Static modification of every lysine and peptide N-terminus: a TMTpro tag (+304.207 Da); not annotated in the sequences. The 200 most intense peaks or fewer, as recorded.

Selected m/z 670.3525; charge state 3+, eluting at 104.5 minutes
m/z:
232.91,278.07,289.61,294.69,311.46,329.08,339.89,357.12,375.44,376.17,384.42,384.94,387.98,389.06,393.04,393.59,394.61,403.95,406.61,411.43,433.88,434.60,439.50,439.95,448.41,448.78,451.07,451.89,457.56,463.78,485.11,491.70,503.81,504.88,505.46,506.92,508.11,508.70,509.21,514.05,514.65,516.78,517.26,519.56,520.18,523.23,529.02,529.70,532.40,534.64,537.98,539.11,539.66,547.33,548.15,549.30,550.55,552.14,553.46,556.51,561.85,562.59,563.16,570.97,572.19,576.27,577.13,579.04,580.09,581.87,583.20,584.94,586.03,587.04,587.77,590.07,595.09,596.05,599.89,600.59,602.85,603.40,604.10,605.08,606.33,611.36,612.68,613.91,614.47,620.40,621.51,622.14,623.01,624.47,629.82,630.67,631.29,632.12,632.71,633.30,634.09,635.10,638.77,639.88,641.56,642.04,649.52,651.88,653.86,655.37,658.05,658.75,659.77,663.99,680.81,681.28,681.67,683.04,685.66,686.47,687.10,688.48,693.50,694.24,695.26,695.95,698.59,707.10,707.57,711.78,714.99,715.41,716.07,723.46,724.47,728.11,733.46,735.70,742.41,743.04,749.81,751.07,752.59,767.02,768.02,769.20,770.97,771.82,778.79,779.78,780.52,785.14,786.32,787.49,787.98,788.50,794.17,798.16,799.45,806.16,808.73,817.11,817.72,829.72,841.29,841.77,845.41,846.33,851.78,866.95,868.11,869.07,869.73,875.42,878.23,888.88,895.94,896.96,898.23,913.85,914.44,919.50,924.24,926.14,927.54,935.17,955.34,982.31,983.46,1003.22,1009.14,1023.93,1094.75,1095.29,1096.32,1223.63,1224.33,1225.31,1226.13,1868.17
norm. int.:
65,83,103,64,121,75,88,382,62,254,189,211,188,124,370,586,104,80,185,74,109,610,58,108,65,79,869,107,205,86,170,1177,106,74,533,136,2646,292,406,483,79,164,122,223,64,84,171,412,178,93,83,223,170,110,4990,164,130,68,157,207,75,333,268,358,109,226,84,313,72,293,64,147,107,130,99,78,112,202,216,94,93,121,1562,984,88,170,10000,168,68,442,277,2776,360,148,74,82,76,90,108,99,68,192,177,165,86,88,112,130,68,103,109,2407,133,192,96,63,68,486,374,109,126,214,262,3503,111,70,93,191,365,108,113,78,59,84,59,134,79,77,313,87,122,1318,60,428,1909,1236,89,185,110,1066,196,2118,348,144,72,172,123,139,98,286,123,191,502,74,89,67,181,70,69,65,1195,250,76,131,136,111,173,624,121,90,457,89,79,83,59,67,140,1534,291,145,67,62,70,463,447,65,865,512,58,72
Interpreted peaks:
mz,ion
451.07,y1 +K
508.11,y2 +G
622.14,y3 +N
785.14,y4 +Y
393.04,y4^2
457.56,y5^2 +E
514.05,y6^2 +L
570.97,y7^2 +N
868.11,b5
982.31,b6 +N
491.70,b6^2
1095.29,b7 +L
548.15,b7^2
1224.33,b8 +E
612.68,b8^2
694.24,b9^2 +Y
779.78,b11^2 +NG
539.11,b7-H2O^2
751.07,b10^2 or b4-H2O
451.89,y1 13C
623.01,y3 13C
786.32,y4 13C
869.07,b5 13C
983.46,b6 13C
1225.31,b8 13C
Call: YDADVNLEYNGK
Match confidence: firm
Molecular formula: C77[13C]14H139N17[15N]4O29 | Calculated monoisotopic mass: 2008.0399 Da | Error: -2.1 ppm | Backbone bonds with an ion: 7 of 11 | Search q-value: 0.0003 | Neutral mass: 2008.036 Da | Order taken from the database: Y1-V5

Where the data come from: The sample originates from Bacillus phage SPO1. Experimental condition: material: phage-infected cell lysate; extract: soluble protein after heat treatment (PISA); multiplexed conditions: buffer control, 3′3′-cGAMP 200 µM, 3′3′-cGG 200 µM; heat gradient 48–58 °C. enzyme=trypsin. How were the spectra acquired? On Orbitrap Eclipse, using CID. MS2 resolution: low (0.5 m/z tolerance).